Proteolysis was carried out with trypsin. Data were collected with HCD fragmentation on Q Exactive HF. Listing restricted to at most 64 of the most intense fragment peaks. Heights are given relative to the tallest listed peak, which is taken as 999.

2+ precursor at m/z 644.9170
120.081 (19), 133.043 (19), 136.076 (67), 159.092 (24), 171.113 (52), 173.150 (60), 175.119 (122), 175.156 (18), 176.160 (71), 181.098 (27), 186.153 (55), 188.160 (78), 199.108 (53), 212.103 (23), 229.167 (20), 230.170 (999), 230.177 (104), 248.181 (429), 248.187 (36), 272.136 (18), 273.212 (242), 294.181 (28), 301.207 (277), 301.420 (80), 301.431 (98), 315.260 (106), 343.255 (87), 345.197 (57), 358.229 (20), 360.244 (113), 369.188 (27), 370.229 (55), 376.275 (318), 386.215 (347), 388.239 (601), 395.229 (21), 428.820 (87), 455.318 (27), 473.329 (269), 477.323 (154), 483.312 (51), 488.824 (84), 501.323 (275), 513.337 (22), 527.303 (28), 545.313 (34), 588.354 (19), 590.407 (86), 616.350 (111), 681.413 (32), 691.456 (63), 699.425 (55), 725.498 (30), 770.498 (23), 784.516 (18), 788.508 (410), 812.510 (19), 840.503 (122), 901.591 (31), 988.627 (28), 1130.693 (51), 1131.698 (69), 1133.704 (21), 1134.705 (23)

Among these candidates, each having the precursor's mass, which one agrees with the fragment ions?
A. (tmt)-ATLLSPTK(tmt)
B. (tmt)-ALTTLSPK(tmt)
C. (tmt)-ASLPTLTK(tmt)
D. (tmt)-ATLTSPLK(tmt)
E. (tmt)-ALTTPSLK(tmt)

C, sequence (tmt)-ASLPTLTK(tmt). Matching the b and y ions to the spectrum gives 5 for A, 4 for B, 12 for C, 3 for D and 3 for E.

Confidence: very strong
Peak labels:
ion	m/z
tag ion	230.170
b2	388.239
y5	788.508
y1	376.275
b1	301.207
b3	501.323
a3	473.329
a1	273.212
y2	477.323
a2	360.244
y3	590.407
y4	691.456
b2-H2O	370.229
b5	699.425
int(PT)	199.108
int(PT-CO)	171.113
b3-H2O	483.312
b5-H2O	681.413
y6	901.591
y7	988.627
int(PT-H2O)	181.098
y5-H2O	770.498
b6	812.510
a6	784.516